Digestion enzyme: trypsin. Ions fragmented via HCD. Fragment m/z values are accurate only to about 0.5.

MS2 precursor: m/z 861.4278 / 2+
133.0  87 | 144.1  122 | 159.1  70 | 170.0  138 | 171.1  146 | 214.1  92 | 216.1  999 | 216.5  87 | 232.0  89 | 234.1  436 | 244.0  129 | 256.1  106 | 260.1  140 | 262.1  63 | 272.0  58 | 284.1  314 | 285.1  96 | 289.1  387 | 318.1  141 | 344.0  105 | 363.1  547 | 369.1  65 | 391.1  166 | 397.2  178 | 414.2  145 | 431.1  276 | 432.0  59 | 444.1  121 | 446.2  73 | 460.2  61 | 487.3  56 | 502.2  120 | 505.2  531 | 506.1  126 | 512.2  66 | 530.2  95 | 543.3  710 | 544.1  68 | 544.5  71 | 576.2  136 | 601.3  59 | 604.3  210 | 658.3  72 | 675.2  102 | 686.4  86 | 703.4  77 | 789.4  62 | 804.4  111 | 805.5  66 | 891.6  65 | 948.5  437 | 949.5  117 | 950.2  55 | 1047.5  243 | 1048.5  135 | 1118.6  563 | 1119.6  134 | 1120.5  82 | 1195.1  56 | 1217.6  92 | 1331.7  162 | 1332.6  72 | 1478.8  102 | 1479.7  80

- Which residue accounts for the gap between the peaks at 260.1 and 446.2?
  With a residue mass of 186.1, tryptophan (W) matches the gap of 186.1.

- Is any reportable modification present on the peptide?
  Yes. Reportable: carbamidomethylation on the N-terminus and carbamidomethylation on C10.

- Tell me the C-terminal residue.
  It is lysine (K).

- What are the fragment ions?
  - y2, 260.1
- y3, 446.2
- y4, 543.3
- y5, 703.4
- y6, 804.4
- y7, 891.6
- y8, 948.5
- y9, 1047.5
- y10, 1118.6
- y11, 1217.6
- y12, 1331.7
- y13, 1478.8
- b1, 244.0
- b2, 391.1
- b3, 505.2
- b4, 604.3
- b5, 675.2
- b3-H2O, 487.3
- b5-NH3, 658.3
- a1, 216.1
- a2, 363.1
- a4, 576.2
- immonium W, 159.1
- b3 iso1, 506.1
- y4 iso1, 544.1
- y6 iso1, 805.5
- y8 iso1, 949.5
- y9 iso1, 1048.5
- y10 iso1, 1119.6
- y12 iso1, 1332.6
- y13 iso1, 1479.7

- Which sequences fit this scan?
  1) [Carbamidomethyl]-WFNVAVGSTC[Carbamidomethyl]PWLK: high